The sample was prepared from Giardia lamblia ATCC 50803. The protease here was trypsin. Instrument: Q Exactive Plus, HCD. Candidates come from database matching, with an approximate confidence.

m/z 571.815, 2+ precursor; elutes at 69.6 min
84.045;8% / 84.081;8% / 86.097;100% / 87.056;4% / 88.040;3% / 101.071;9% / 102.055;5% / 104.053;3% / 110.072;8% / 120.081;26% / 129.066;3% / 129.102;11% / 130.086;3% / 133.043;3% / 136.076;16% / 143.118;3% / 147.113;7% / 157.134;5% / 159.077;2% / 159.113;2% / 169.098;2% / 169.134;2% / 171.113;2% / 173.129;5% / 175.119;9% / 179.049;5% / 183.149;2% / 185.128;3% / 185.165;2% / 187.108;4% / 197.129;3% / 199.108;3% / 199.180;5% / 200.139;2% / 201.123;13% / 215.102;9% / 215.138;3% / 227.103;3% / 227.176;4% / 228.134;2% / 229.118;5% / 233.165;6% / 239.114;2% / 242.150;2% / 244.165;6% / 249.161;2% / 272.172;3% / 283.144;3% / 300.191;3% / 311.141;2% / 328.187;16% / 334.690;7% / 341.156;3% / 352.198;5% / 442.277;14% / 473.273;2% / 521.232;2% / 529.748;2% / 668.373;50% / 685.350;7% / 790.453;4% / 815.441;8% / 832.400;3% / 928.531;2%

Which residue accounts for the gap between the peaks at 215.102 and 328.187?
Taking the difference yields 113.085, in agreement with leucine or isoleucine (L/I), residue mass 113.084.

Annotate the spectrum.
84.045  E-H2O immonium
86.097  L/I immonium
88.040  D immonium
102.055  E immonium
120.081  F immonium
143.118  int(VA-CO)
169.134  int(PV-CO)
171.113  int(VA)
175.119  y1
187.108  a2
197.129  int(PV)
199.108  int(PE-CO)
201.123  int(DL-CO)
215.102  b2
227.103  int(PE)
229.118  int(DL)
300.191  a3
328.187  b3
334.690  y6(2+)
442.277  y4
668.373  y6
815.441  y7
928.531  y8

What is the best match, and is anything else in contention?
VDLFPEPVAR, 0.98

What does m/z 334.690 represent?
m/z 334.690 represents y6(2+), namely the last 6 residues (PEPVAR), charge 2+.

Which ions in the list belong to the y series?
y1, y4, y6, y7 and y8.

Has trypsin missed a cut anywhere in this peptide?
None were missed.

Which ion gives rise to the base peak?
m/z 86.097 is assigned as L/I immonium, that is, the immonium ion of leucine or isoleucine.